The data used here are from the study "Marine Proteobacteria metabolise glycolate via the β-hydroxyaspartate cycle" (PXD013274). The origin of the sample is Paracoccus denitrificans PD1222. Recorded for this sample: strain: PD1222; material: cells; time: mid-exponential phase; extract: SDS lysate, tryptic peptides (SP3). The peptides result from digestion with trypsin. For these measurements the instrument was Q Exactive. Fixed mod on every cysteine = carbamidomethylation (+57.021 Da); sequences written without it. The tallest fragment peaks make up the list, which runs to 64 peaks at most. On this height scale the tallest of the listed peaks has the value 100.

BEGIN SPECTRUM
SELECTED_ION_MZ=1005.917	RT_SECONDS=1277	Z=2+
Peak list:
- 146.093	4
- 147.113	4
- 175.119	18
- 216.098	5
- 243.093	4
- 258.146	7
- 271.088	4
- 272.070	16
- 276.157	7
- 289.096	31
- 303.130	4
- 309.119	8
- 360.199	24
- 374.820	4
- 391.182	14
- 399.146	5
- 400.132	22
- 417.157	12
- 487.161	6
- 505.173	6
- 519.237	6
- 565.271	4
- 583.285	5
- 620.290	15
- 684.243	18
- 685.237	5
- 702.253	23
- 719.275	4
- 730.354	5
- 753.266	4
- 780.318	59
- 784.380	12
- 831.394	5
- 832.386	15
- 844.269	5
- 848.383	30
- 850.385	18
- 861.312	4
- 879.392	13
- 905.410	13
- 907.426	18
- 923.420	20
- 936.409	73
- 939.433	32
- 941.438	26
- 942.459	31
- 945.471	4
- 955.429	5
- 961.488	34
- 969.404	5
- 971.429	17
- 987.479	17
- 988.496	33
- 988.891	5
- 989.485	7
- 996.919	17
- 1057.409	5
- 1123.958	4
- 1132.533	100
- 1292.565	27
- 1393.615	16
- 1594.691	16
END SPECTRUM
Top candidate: QCQSNTCPVGVCTQDEK (firm)
Molecular formula: C77H127N25O32S3
Share of listed intensity explained: 53%
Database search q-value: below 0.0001
From protein: Glutamate synthase [NADPH] large chain (Pden_0488, A1AZA6)
Location: 1140-1156
Measured neutral mass: 2009.819 Da
Peaks accounted for: 147.113 (y1); 216.098 (internal QS); 258.146 (y2-H2O); 271.088 (b2-H2O); 272.070 (b2-NH3); 276.157 (y2); 289.096 (b2); 303.130 (internal SNT); 391.182 (y3); 399.146 (b3-H2O); 400.132 (b3-NH3); 417.157 (b3); 487.161 (b4-NH3); 505.173 (internal CTQD); 519.237 (y4); 620.290 (y5); 702.253 (b6-NH3); 719.275 (b6); 780.318 (y6); 861.312 (b7-H2O); 879.392 (y7); 936.409 (y8); 996.919 (p-H2O(2+)); 1057.409 (b9-H2O); 1132.533 (y10); 1292.565 (y11); 1393.615 (y12); 1594.691 (y14)